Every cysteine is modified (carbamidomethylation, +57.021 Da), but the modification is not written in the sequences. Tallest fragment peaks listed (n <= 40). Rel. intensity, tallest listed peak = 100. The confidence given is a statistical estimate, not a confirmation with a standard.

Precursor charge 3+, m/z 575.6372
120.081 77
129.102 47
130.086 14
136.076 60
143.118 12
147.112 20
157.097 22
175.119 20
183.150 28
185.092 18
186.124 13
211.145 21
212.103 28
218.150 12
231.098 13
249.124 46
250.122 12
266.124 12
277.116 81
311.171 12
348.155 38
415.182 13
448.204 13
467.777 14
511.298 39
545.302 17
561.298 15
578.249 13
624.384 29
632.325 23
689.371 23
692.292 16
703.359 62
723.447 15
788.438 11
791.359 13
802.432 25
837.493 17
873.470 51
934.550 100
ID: SPTEYNVPNVLHQVK
Chance of being right: 0.99
Modifications: none | Elemental formula: C77H121N21O24 | Monoisotopic mass: 1723.8893 Da | Precursor mass error: +0.3 ppm | Explained intensity: 43% | Cleavages seen: 10 of 14 | Species: Verticillium dahliae | Observed mass: 1723.890 Da
Ions assigned:
129.102,y1-H2O
130.086,y1-NH3
136.076,Y immonium
147.112,y1
157.097,a2
185.092,b2
311.171,int(NVP)
415.182,b4
467.777,y8 2+
511.298,y4
578.249,b5
624.384,y5
689.371,int(PNVLHQ)
692.292,b6
723.447,y6
791.359,b7
837.493,y7
934.550,y8

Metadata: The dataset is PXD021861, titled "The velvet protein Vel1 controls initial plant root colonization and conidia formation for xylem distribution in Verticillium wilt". Organism(s): Verticillium dahliae JR2. Digested with trypsin. Data were collected on Q Exactive HF. Charge deconvolution was applied to those fragments whose charge was readable.